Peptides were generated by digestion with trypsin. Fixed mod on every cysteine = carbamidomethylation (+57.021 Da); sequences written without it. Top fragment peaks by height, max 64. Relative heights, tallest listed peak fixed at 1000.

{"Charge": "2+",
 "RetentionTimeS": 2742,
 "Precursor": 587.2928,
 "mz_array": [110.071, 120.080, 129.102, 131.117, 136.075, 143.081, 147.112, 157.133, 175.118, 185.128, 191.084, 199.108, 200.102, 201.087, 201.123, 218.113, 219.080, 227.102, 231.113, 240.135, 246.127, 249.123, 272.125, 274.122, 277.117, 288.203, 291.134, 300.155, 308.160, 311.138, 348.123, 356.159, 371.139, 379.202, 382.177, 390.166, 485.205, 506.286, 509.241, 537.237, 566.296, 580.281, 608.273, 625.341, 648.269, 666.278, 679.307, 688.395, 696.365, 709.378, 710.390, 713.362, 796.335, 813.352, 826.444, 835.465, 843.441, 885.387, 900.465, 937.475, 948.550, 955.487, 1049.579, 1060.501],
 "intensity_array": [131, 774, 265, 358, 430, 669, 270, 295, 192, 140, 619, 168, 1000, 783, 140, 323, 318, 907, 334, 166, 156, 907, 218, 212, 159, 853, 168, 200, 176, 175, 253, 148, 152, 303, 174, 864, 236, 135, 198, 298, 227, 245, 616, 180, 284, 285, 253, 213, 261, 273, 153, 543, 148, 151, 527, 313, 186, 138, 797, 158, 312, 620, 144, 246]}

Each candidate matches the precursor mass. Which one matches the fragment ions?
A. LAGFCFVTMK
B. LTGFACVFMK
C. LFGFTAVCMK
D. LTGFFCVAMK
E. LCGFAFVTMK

Answer: E
Matches (b and y ions) = 5 for A, 2 for B, 3 for C, 3 for D and 8 for E.

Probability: 0.99
Peaks accounted for: 147.11 (y1), 379.20 (y3), 625.34 (y5), 696.37 (y6), 843.44 (y7), 900.47 (y8), 1060.50 (y9), 274.12 (b2), 129.10 (y1-H2O), 246.13 (a2), 120.08 (Imm-F)